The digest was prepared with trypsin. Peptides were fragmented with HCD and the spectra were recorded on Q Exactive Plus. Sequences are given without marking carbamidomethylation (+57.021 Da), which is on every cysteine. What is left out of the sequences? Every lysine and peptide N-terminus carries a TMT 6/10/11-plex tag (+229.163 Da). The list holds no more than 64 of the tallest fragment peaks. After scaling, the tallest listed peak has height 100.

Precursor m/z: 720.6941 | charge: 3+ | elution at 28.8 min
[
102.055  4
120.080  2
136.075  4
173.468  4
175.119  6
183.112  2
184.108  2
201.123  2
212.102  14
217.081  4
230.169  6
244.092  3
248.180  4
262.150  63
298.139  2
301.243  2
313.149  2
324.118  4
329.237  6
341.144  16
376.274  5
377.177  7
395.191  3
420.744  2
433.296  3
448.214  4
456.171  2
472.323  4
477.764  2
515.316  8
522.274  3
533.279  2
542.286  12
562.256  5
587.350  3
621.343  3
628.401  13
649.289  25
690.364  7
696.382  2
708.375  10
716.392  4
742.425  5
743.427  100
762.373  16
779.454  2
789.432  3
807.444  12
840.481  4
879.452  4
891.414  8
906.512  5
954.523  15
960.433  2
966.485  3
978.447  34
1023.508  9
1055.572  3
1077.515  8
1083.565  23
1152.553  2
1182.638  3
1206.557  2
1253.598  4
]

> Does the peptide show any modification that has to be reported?
Yes - deamidation on N15.

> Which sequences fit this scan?
VWLDPNEVSEISNAN[+0.9840]SR
Chance of being right: 99%
Other contenders: none found

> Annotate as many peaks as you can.
175.119 -> y1, 262.150 -> y2, 377.177 -> y3, 448.214 -> y4, 562.256 -> y5, 649.289 -> y6, 762.373 -> y7, 891.414 -> y8, 978.447 -> y9, 1077.515 -> y10, 1206.557 -> y11, 329.237 -> b1, 515.316 -> b2, 628.401 -> b3, 743.427 -> b4, 840.481 -> b5, 954.523 -> b6, 1083.565 -> b7, 1182.638 -> b8, 960.433 -> y9-H2O, 301.243 -> a1, 1055.572 -> a7, 183.112 -> int IS-H2O, 184.108 -> int PN-CO, 201.123 -> int IS, 212.102 -> int PN, 217.081 -> int SE, 244.092 -> int NE, 341.144 -> int PNE, 456.171 -> int DPNE, 102.055 -> immonium E, 230.169 -> whole tag

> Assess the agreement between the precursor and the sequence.
Since the calculated m/z is 720.6972, the error works out to -4.3 ppm.